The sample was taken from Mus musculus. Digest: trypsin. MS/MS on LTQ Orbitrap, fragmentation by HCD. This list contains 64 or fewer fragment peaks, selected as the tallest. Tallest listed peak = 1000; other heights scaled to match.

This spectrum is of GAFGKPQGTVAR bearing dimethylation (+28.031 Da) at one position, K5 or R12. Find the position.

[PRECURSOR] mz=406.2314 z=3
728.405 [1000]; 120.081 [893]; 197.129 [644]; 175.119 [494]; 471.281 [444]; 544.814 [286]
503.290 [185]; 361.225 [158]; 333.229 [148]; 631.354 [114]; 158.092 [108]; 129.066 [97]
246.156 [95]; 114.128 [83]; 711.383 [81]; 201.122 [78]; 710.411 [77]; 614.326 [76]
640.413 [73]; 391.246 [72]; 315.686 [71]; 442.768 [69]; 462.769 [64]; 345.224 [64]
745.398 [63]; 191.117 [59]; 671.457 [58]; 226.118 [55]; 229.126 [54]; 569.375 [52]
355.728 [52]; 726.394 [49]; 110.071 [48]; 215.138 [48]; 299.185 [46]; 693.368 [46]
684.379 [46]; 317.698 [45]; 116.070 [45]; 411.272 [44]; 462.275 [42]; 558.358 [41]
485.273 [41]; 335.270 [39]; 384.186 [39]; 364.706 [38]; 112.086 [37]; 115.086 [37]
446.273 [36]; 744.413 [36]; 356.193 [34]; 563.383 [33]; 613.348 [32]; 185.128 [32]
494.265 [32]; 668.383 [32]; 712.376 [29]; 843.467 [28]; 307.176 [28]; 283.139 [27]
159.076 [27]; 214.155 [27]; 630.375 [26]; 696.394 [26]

Ion evidence (y1 at 175.119, y5 at 503.290 and y7 at 728.405) fits K5, not R12. The answer is K5, corresponding to GAFGK(me2)PQGTVAR.

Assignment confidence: 90%
Fragment ions:
y1: 175.119
y2: 246.156
y3: 345.224
y4: 446.273
y5: 503.290
y6: 631.354
y7: 728.405
y7^2: 364.706
y8^2: 442.768
y9^2: 471.281
y10^2: 544.814
b2: 129.066
y1-NH3: 158.092
y2-NH3: 229.126
y6-H2O: 613.348
y6-NH3: 614.326
y6-H2O^2: 307.176
y7-NH3: 711.383
y7-NH3^2: 356.193
y9-H2O^2: 462.275
y9-NH3^2: 462.769
internal-GT: 159.076
internal-TV: 201.122
internal-GK(me2): 214.155
internal-PQ: 226.118
internal-PQG: 283.139
internal-FGK(me2): 361.225
internal-PQGT: 384.186
imm. R-NH3: 112.086
imm. F: 120.081